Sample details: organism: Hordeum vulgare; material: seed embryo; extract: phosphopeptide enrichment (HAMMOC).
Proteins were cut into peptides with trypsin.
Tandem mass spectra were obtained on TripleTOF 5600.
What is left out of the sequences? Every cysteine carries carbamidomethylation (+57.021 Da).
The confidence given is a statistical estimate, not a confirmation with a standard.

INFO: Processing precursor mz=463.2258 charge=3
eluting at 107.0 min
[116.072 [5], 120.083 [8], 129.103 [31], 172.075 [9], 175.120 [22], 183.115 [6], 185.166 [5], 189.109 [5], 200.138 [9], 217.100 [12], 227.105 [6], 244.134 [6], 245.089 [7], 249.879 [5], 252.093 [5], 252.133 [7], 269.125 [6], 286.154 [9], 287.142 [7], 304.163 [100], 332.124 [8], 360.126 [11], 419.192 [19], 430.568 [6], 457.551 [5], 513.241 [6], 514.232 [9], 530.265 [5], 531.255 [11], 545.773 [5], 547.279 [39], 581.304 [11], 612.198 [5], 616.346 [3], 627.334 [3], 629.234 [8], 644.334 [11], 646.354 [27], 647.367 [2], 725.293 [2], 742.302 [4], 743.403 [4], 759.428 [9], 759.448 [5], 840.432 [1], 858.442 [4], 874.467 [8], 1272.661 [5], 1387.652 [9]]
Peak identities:
304.163 y2
547.279 y4
646.354 y5
175.120 y1
419.192 y3
531.255 b5-98
581.304 y10-98^2
644.334 b6-98
200.138 b2
286.154 y2-18
759.428 y6
874.467 y7
629.234 b5
120.083 imm(F)
183.115 b2-17
430.568 parent-98^3
457.551 parent-17^3
612.198 b5-17
530.265 y4-17
545.773 y9-98^2
743.403 b7-98
742.302 b6
725.293 b6-17
Top candidate: KAS[+79.9663]FDLVKDER
Chance of being right: 99%
Other contenders: none close
Modifications: phosphorylation on S3; Formula: C57H95N16O22P; Theoretical neutral mass: 1386.6544 Da; Intensity explained: 64%; Cleavages seen: 8 of 10